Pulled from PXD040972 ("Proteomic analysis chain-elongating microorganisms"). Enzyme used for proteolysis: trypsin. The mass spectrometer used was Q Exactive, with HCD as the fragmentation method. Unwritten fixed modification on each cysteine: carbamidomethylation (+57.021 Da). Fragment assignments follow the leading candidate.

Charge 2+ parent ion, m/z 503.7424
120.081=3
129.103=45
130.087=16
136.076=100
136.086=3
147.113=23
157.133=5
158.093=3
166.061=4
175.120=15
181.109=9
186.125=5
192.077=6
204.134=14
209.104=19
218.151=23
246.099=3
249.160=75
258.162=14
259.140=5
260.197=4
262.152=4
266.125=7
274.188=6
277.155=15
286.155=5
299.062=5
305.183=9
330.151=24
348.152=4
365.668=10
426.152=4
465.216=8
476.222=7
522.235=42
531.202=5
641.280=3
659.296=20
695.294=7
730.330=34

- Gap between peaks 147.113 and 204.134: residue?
  The residue mass of glycine (G) is 57.021, which matches the gap of 57.021.

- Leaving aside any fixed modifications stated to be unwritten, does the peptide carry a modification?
  The answer is no.

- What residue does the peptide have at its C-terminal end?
  K, lysine.

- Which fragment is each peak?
  129.10 y1-H2O, 130.09 y1-NH3, 136.08 imm Y, 147.11 y1, 181.11 int AH-CO, 186.13 y2-H2O, 204.13 y2, 209.10 int AH, 249.16 a2, 266.13 int AHG, 277.16 b2, 305.18 y3, 330.15 y6++, 365.67 y7++, 465.22 y4, 522.24 y5, 641.28 y6-H2O, 659.30 y6, 730.33 y7

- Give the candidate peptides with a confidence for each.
  YIAHGCTGK
Confidence in the match: 99%

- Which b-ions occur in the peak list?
  b2.

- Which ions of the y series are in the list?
  y1, y2, y3, y4, y5, y6 and y7.

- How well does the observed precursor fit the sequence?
  The calculated m/z is 503.7424, so the error is 0.0 ppm.

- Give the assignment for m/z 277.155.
  Identity of m/z 277.155: b2 - the first 2 residues (YI), charge 1+.